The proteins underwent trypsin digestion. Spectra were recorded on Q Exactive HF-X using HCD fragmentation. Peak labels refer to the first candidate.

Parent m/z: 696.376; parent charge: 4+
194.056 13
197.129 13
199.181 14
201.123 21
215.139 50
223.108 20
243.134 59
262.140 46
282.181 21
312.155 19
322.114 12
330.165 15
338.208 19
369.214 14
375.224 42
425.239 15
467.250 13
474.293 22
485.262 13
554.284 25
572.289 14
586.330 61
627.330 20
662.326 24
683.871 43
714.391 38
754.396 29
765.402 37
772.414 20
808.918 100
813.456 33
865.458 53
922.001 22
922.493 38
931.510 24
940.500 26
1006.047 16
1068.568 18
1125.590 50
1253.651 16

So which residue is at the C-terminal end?
Lysine, symbol K.

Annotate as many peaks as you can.
internal SI: 201.123
a2: 215.139
b2: 243.134
y2: 262.140
internal PAL: 282.181
internal LES-H2O: 312.155
internal LES: 330.165
b3-H2O: 338.208
internal ISPA: 369.214
y3: 375.224
b4-H2O: 467.250
y4: 474.293
b4: 485.262
b5-H2O: 554.284
b5: 572.289
y11²⁺: 627.330
y12²⁺: 683.871
b7-H2O: 754.396
y13²⁺: 765.402
b7: 772.414
y14²⁺: 808.918
y15²⁺: 865.458
y16²⁺: 922.001
b9-H2O: 922.493
y8: 931.510
b9: 940.500
y18²⁺: 1006.047
y9: 1068.568
y10: 1125.590
y11: 1253.651

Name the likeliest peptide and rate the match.
ELLESISPALLSYLQGHTQEVVLDK
Confidence: 0.99

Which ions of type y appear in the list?
y2, y3, y4, y8, y9, y10, y11, y12, y13, y14, y15, y16 and y18.

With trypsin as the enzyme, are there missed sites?
No missed cleavages.

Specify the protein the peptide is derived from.
Pumilio homolog 3 (Pum3, Q8BKS9), residues 480 to 504.